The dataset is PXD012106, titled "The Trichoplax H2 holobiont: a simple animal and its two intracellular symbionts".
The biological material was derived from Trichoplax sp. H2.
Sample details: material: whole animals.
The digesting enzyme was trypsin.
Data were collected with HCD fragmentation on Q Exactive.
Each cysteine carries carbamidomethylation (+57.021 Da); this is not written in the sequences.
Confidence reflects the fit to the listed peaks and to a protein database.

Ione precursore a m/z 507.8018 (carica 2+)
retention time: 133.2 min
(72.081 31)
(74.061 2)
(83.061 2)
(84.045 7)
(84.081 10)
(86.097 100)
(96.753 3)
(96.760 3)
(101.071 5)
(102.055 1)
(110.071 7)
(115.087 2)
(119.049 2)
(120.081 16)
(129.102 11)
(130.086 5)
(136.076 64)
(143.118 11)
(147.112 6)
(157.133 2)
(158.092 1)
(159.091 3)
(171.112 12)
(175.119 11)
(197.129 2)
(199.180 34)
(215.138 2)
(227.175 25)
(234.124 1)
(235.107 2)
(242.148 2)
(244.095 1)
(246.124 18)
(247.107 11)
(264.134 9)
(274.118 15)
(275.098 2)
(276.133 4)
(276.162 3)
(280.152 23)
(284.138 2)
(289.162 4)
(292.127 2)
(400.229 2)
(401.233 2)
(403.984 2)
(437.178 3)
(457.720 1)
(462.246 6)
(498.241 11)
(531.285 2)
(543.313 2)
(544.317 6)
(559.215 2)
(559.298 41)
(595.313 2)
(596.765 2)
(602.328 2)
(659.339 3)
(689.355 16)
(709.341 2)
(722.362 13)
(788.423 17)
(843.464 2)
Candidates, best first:
- ILVSAIENR | 99%
Modified residues: none; Molecular formula: C44H79N13O14; Share of listed intensity explained: 41%; Backbone bonds with an ion: 6 of 8; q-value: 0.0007; From protein: NIF3-like protein 1 (TRIADDRAFT_28889, B3S4G2); Precursor neutral mass: 1013.589 Da
Assignments: 175.12 [y1] | 289.16 [y2] | 531.29 [y4] | 602.33 [y5] | 689.36 [y6] | 788.42 [y7] | 227.18 [b2] | 158.09 [y1-NH3] | 199.18 [a2] | 72.08 [imm V] | 84.05 [imm E-H2O] | 86.10 [imm L/I] | 102.06 [imm E]